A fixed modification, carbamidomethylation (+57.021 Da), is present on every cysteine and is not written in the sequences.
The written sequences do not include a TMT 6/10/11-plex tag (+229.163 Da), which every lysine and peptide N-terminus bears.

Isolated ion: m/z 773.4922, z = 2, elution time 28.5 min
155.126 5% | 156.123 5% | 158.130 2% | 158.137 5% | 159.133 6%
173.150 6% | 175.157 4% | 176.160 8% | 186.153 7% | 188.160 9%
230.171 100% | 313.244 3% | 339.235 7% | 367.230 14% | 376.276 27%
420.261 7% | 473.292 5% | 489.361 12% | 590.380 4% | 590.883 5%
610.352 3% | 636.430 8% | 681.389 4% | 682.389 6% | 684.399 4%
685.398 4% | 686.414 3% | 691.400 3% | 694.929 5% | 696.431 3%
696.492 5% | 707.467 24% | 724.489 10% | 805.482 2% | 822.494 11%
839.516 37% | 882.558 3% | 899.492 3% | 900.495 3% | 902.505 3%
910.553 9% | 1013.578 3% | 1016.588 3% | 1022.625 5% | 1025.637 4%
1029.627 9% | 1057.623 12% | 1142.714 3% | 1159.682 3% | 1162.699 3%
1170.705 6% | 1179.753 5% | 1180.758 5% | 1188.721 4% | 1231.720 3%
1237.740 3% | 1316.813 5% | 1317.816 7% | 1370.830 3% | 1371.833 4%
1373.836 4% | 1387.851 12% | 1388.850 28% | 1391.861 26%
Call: HKDAFLK
Reliability: almost certain, 99%
Alternatives: n/a
Modifications: only the fixed ones
Monoisotopic mass: 1544.9647 Da
Precursor mass error: +3.3 ppm
Cleavages seen: 6 of 6
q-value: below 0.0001
From protein: Dihydrolipoyllysine-residue succinyltransferase component of 2-oxoglutarate dehydrogenase complex, mitochondrial (Dlst, Q9D2G2)
Position in protein: 267-273
Measured neutral mass: 1544.970 Da
Order taken from the database: none
Labelled peaks: 230.171 (intact tag), 339.235 (a1), 367.230 (b1), 376.276 (y1), 489.361 (y2), 590.380 (y6++), 590.883 (y6++ iso1), 636.430 (y3), 691.400 (int KDAF), 696.492 (a2), 707.467 (y4), 724.489 (b2), 822.494 (y5), 839.516 (b3), 882.558 (a4), 910.553 (b4), 1029.627 (a5), 1057.623 (b5), 1142.714 (a6), 1170.705 (b6), 1179.753 (y6), 1180.758 (y6 iso1)

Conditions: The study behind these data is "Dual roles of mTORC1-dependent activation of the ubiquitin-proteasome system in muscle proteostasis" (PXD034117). The origin of the sample is Mus musculus. Digestion protease: trypsin. The mass spectrometer was Q Exactive HF.